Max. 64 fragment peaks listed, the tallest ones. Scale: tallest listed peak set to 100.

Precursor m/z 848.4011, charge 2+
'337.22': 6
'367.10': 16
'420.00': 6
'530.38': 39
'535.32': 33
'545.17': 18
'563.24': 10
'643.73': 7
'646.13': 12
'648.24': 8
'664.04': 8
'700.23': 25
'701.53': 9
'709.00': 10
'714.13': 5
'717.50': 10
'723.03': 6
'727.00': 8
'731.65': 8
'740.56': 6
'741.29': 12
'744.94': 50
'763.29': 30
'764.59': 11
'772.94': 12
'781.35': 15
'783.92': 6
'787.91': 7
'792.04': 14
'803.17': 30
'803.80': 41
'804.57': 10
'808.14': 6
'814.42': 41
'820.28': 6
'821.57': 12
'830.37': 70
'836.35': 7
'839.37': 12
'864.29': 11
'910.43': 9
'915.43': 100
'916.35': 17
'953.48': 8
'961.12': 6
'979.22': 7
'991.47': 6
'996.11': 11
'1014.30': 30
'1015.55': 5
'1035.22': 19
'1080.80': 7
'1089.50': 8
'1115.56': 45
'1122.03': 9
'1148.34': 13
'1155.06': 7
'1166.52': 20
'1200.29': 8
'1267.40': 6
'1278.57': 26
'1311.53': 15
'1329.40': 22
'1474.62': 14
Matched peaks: 367.10 y3 | 530.38 y4 | 700.23 y6 | 814.42 y7 | 915.43 y8 | 1115.56 y10 | 1278.57 y11 | 740.56 y14(2+) | 783.92 y15(2+) | 781.35 b8 | 1166.52 b12 | 563.24 b6-H2O | 763.29 b8-H2O | 864.29 b9-H2O | 1311.53 b13-H2O | 1474.62 b14-H2O | 839.37 prec-H2O(2+) | 916.35 y8 13C
Top hit: ESGGSYTVTNGIYYGK
How sure: 99%
Runners-up: none close
Modified residues: none
Calculated mass: 1694.7788 Da
Precursor mass error: +5.2 ppm
From protein: Extracellular transglycosylase, with LysM peptidoglycan binding domain (lp_2847, F9URU9)
Location: 294-309
Taxon: Lactiplantibacillus plantarum
Residues the ladder does not order: G3-S5, T7-V8, G11-I12, Y14-K16

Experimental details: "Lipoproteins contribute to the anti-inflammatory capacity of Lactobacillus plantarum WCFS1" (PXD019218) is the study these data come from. The sample derives from Lactiplantibacillus plantarum WCFS1. The sample: strain: WCFS1; material: culture supernatant proteins; medium: chemically defined medium; extract: TCA precipitation, SDS-PAGE gel slices; genotype: wild type; fraction: gel slice 2. Peptides were produced with trypsin as the protease. Note that the data were acquired on LTQ Orbitrap with CID fragmentation. Low-resolution MS/MS; allow 0.5 m/z on fragment masses.